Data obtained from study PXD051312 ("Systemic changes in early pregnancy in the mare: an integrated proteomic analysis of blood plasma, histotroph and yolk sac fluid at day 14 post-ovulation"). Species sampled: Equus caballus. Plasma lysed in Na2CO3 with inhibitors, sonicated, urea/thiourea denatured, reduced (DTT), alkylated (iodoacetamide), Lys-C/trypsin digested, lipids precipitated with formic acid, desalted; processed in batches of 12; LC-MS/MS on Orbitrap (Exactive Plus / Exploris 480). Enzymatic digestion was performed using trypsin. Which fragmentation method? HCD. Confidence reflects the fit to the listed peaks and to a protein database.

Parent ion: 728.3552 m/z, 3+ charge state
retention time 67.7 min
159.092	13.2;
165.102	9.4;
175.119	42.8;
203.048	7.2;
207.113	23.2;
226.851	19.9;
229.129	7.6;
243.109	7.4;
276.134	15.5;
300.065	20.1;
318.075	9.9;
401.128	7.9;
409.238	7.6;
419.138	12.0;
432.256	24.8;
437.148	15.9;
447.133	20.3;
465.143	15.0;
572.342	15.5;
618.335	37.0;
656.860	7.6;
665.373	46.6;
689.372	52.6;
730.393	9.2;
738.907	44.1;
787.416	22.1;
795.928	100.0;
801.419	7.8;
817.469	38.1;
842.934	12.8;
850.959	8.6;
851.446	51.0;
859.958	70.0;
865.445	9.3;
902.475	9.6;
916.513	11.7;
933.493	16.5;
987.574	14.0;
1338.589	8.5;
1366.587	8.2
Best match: C[Pyro-carbamidomethyl]SSFQNFGERAVKAWSVAR (leaning)
Fragment matches: 175.12 (y1), 432.26 (y4), 618.34 (y5), 689.37 (y6), 817.47 (y7), 409.24 (y7²⁺), 987.57 (y9), 572.34 (y10²⁺), 665.37 (y12²⁺), 738.91 (y13²⁺), 795.93 (y14²⁺), 859.96 (y15²⁺), 933.49 (y16²⁺), 318.08 (b3), 465.14 (b4), 1366.59 (b12), 229.13 (y2-NH3), 656.86 (y12-NH3²⁺), 730.39 (y13-NH3²⁺), 787.42 (y14-NH3²⁺), 850.96 (y15-H2O²⁺), 851.45 (y15-NH3²⁺), 300.07 (b3-H2O), 447.13 (b4-H2O), 203.05 (a2), 437.15 (a4), 1338.59 (a12), 243.11 (internal QN), 276.13 (internal FQ), 159.09 (Imm-W)